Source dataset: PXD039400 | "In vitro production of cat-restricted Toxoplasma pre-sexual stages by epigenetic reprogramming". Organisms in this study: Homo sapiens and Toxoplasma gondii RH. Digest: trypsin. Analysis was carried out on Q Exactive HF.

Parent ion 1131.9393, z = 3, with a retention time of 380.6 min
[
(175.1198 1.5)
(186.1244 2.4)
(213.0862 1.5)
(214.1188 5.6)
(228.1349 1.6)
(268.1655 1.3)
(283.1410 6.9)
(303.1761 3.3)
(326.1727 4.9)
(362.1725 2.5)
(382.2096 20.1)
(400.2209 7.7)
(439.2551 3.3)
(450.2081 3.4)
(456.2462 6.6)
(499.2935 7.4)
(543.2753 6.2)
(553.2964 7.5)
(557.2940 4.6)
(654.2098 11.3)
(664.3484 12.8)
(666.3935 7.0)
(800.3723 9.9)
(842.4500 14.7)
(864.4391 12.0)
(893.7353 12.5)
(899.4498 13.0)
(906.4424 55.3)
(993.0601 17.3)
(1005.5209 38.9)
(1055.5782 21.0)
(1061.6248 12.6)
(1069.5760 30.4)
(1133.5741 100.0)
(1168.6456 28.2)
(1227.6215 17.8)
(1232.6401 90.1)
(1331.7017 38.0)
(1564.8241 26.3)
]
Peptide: NVSVVPTSAVTGEGVPDLLNLVVQVNQTLM[Oxidation]QR
Chance of being right: 0.90
Theoretical neutral mass: 3392.7974 Da | Precursor mass error: -0.4 ppm | Explained intensity: 78% | Backbone bonds with an ion: 13 of 31 | Protein match: Eukaryotic translation initiation factor 5B (BN1205_031600, B9QNC2) | Position in protein: 729-760 | Taxon: Toxoplasma gondii | Neutral mass: 3392.796 Da | Stretches of unproven order: N1-V2, S3-V4, P6-T11, G12-L21, N26-Q27, T28-L29
Assigned peaks:
y1 175.12
a2 186.12
internal-PD 213.09
b2 214.12
internal-LN 228.13
b3-H2O 283.14
y2 303.18
internal-PDL 326.17
internal-TLM[Oxidation] 362.17
b4-H2O 382.21
b4 400.22
internal-PDLL 439.26
y3 450.21
internal-DLLN 456.25
b5 499.29
internal-PDLLN 553.30
internal-PTSAVT 557.29
y5 664.35
y7-CH4SO 842.45
y7 906.44
y8 1005.52
b11 1055.58
y9-CH4SO 1069.58
y9 1133.57
y10-CH4SO 1168.65
y10 1232.64
y11 1331.70